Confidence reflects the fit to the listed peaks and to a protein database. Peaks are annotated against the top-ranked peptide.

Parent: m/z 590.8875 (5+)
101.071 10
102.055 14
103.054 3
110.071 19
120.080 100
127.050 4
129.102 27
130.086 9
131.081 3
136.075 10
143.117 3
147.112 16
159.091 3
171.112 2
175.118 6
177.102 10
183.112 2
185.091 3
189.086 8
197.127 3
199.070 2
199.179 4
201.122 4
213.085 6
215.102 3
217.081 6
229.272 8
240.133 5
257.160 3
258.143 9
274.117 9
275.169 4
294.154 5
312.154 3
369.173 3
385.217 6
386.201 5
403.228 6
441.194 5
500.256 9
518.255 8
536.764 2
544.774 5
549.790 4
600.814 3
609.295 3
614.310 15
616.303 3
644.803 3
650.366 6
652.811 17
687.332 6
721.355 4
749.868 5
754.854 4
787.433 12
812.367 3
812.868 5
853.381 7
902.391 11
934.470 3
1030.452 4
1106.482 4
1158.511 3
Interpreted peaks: imm. F at 120.080 | a2 at 129.102 | imm. H at 110.071 | y10++ at 652.811 | y1 at 147.112 | b11++ at 614.310 | imm. E at 102.055 | b7 at 787.433 | imm. Q at 101.071 | y2-NH3 at 258.143 | b9++ at 500.256 | y1-NH3 at 130.086 | int. SE-CO at 189.086 | y4 at 518.255 | y14-NH3++ at 853.381 | int. PD at 213.085 | b6 at 650.366 | y3 at 403.228 | y3-H2O at 385.217 | int. SE at 217.081 | y3-NH3 at 386.201 | y13++ isotope at 812.868 | b14++ at 749.868 | int. PDVE at 441.194 | b3 at 294.154 | y8++ at 544.774 | y12++ at 754.854 | b10++ at 549.790 | int. SI at 201.122 | y2 at 275.169 | b13++ at 721.355 | y2-H2O at 257.160 | y9++ at 609.295 | int. PDV at 312.154 | int. DV at 215.102 | int. PD-CO at 185.091 | imm. W at 159.091 | y13++ at 812.367 | int. SI-H2O at 183.112 | int. SE-H2O at 199.070
Candidates:
* VGHSIRHPDVEVDGFSELRWDDQQK as its M+1 isotope [90%]
PTMs: none
Backbone bonds with an ion: 16 of 24
Protein: Poly [ADP-ribose] polymerase 1 (PARP1, P09874)
Location: 60-84
Species: Homo sapiens
Precursor neutral mass: 2949.401 Da (M+1 peak)
Stretches of unproven order: V1-H3, S4-R6, P8-D9, L18-D21

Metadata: Source organism: Homo sapiens. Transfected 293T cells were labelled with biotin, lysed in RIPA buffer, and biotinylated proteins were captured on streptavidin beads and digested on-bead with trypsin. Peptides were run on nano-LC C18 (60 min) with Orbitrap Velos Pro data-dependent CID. Sample conditions: strain: HEK293T; material: cells, streptavidin pull-down of biotinylated proteins; treatment: biotin; dose: 500 µM biotin; time: 3 h biotin labelling; medium: DMEM with 10% fetal bovine serum. Enzyme used for proteolysis: trypsin. MS2 spectra: HCD, acquired on LTQ Orbitrap Velos.